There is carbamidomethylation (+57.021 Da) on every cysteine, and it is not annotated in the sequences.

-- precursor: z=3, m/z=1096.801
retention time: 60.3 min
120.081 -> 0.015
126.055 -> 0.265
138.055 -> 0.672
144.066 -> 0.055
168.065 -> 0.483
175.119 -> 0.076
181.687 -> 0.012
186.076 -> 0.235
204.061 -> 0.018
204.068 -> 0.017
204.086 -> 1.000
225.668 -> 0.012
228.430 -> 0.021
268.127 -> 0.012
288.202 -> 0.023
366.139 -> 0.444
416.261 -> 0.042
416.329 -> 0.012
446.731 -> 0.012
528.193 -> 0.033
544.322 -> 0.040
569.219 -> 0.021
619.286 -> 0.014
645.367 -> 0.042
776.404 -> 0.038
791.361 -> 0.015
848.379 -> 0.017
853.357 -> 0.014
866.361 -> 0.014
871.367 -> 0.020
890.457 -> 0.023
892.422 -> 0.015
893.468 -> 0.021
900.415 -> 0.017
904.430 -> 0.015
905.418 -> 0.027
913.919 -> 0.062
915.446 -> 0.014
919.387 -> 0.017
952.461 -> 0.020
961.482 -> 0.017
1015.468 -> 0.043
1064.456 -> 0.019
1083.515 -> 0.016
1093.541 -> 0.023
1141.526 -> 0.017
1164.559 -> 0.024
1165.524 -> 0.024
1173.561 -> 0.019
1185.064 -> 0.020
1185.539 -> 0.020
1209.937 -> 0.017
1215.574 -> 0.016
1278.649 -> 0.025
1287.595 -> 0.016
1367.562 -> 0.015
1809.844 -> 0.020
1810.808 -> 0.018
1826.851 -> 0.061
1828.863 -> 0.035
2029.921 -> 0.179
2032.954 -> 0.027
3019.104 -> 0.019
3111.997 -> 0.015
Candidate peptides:
1) GTFTDCALAN(HexNAc4Hex4)MTQQIR at M+1 90%
Modified residues: an N-glycan of composition HexNAc4Hex4 on N10
Elemental formula: C131H215N27O66S2
Monoisotopic mass: 3286.3739 Da
Share of listed intensity explained: 78%
Cleavages seen: 8 of 15
Protein's organism: Rattus norvegicus
Neutral mass: 3287.381 Da (M+1 peak)
Residues the ladder does not order: G1-L8
What each peak is: imm(F) (120.081); HexNAc fragment oxonium (138.055); HexNAc fragment oxonium (144.066); HexNAc-2H2O oxonium (168.065); y1 (175.119); HexNAc-H2O oxonium (186.076); HexNAc oxonium (204.086); y2 (288.202); HexHexNAc oxonium (366.139); y3 (416.261); Hex2HexNAc oxonium (528.193); y4 (544.322); y5 (645.367); y6 (776.404); b8 (866.361); y7 (890.457); Y0(2+) (913.919); b9-H2O (919.387); y8 (961.482); Y1(2+) (1015.468); Y0 (1826.851); Y1 (2029.921)

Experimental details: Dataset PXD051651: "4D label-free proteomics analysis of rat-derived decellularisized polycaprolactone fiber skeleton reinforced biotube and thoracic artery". Source species: Rattus norvegicus. Decellularized scaffolds trypsin-digested; peptides separated on EASY-nLC 1000 nano-UHPLC, NSI ionization, analysed label-free (4D) on Orbitrap Exploris 480. The sample: material: decellularized polycaprolactone fiber reinforced biotube. For digestion, trypsin was used. The technique used to fragment the peptides was HCD.